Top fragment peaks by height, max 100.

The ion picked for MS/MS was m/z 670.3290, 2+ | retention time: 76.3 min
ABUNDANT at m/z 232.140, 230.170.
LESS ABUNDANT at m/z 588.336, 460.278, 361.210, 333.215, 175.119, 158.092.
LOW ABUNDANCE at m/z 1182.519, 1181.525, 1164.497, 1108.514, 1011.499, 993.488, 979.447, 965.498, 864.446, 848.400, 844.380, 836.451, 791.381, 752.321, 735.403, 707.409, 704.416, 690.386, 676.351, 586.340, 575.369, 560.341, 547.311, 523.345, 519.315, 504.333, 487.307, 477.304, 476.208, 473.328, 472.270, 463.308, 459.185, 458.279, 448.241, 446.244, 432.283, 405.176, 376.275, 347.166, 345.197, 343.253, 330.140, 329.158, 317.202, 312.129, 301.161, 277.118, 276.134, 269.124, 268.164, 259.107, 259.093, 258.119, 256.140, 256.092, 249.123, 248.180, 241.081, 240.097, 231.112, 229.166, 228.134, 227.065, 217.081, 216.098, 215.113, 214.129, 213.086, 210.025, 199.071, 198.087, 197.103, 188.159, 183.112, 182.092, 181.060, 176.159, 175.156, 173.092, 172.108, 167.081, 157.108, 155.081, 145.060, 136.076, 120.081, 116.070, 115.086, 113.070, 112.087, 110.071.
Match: [TMT6plex]-MVQFEEN[Deamidated]GR - secure
Formula: C54[13C]4H91N14[15N]O19S
Error: -0.5 ppm
Intensity explained: 68%
Protein match: T-complex protein 1 subunit gamma (CCT3, P49368)
Residues: 182-190
Species: Homo sapiens
Measured neutral mass: 1338.643 Da
Order not fixed by the main ion series: none
Assigned peaks: y1 at 175.119 | y2 at 232.140 | y3 at 347.166 | y4 at 476.208 | y6 at 752.321 | y8 at 979.447 | b1 at 361.210 | b2 at 460.278 | b3 at 588.336 | b4 at 735.403 | b5 at 864.446 | b6 at 993.488 | b7 at 1108.514 | y1-H2O at 157.108 | y1-NH3 at 158.092 | y2-H2O at 214.129 | y2-NH3 at 215.113 | y3-H2O at 329.158 | y3-NH3 at 330.140 | y4-NH3 at 459.185 | a1 at 333.215 | a2 at 432.283 | a3 at 560.341 | a4 at 707.409 | a5 at 836.451 | a6 at 965.498 | VQ internal at 228.134 | EE-H2O internal at 241.081 | FE-CO internal at 249.123 | EE internal at 259.093 | FE-H2O internal at 259.107 | QF internal at 276.134 | FE internal at 277.118 | QFE internal at 405.176 | R-NH3 immonium at 112.087 | F immonium at 120.081 | intact tag at 230.170

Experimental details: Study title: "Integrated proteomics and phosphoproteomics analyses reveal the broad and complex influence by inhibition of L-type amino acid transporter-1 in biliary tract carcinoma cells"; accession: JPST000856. The sample was prepared from Homo sapiens. Sample conditions: strain: KKU-213; material: biliary tract cancer cells; extract: whole proteome. Digestion of the proteins employed trypsin. Source instrument: Q Exactive.